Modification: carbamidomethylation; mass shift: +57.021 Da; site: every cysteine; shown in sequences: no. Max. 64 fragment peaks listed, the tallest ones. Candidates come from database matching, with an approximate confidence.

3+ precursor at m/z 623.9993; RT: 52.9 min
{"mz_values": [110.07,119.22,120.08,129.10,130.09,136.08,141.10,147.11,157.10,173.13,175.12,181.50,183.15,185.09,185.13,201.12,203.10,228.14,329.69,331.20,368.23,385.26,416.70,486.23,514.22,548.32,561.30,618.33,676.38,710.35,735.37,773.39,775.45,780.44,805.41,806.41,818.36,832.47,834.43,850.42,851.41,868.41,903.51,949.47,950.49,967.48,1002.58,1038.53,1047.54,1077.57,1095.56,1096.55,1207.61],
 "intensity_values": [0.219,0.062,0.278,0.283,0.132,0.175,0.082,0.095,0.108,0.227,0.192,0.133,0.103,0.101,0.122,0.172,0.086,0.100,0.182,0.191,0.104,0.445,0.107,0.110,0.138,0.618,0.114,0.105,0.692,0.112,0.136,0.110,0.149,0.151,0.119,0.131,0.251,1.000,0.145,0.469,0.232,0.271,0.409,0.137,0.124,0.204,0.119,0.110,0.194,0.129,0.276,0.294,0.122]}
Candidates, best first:
1) TTSSHPVASVAGVQYPLR	confident
Molecular formula: C82H132N24O26
Monoisotopic mass: 1868.9745 Da
Precursor error: +0.9 ppm
Share of listed intensity explained: 63%
Observed mass: 1868.976 Da
Stretches of unproven order: S3-H5, P6-V7, A8-S9, P16-L17
Peaks accounted for:
- imm(H), 110.07
- int(GV-28), 129.10
- imm(Y), 136.08
- int(GV), 157.10
- y_1, 175.12
- b_2-18, 185.09
- b_2, 203.10
- int(VQ), 228.14
- y_3-17, 368.23
- y_3, 385.26
- a_5, 486.23
- b_5, 514.22
- y_4, 548.32
- prec-17(3+), 618.33
- y_5, 676.38
- b_7, 710.35
- y_6, 775.45
- y_7, 832.47
- y_16(2+), 834.43
- b_9-18, 850.42
- b_9, 868.41
- y_8, 903.51
- b_10-18, 949.47
- b_10, 967.48
- y_9, 1002.58
- b_11, 1038.53
- b_12, 1095.56

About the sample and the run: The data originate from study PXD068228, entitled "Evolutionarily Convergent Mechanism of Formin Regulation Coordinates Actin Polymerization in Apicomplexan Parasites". The sample was taken from Toxoplasma gondii ME49. Conditions of this sample: strain: ME49; extract: in-gel tryptic digest. Protease for the digest: trypsin. The peptides were measured on Orbitrap Eclipse.